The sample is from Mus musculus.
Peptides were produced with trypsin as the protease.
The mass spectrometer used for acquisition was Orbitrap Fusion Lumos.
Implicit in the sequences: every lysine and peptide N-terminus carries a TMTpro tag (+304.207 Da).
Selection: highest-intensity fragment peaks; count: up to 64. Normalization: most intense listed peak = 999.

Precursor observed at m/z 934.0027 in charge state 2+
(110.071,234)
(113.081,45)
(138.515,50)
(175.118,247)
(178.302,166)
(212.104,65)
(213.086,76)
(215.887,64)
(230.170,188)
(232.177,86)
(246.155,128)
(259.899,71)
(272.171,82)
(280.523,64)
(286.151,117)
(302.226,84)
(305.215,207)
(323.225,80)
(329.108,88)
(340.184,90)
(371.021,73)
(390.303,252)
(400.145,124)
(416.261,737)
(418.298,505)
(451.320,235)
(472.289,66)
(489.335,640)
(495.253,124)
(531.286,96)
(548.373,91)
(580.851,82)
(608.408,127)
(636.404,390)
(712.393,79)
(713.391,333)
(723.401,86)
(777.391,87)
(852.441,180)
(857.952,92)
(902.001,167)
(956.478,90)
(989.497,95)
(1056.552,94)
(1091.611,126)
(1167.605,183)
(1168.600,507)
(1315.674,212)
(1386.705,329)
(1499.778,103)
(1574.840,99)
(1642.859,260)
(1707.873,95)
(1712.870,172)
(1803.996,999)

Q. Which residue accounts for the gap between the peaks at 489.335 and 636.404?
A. The spacing comes out at 147.069. That corresponds to phenylalanine (F), residue mass 147.068.

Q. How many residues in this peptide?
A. The peptide has 13 residues.

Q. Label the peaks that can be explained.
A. 175.118: y1, 286.151: y2-NH3, 305.215: whole tag, 340.184: int PEL, 390.303: a1, 416.261: y3, 418.298: b1, 489.335: b2, 531.286: y4, 608.408: a3, 636.404: b3, 713.391: y6-CH4SO, 777.391: y6, 902.001: parent-CH4SO²⁺, 1167.605: y10-CH4SO

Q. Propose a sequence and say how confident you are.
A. LAFPELDM[+15.9949]VDLQR
Chance of being right: 99%

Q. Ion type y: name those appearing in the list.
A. y1, y3, y4 and y6.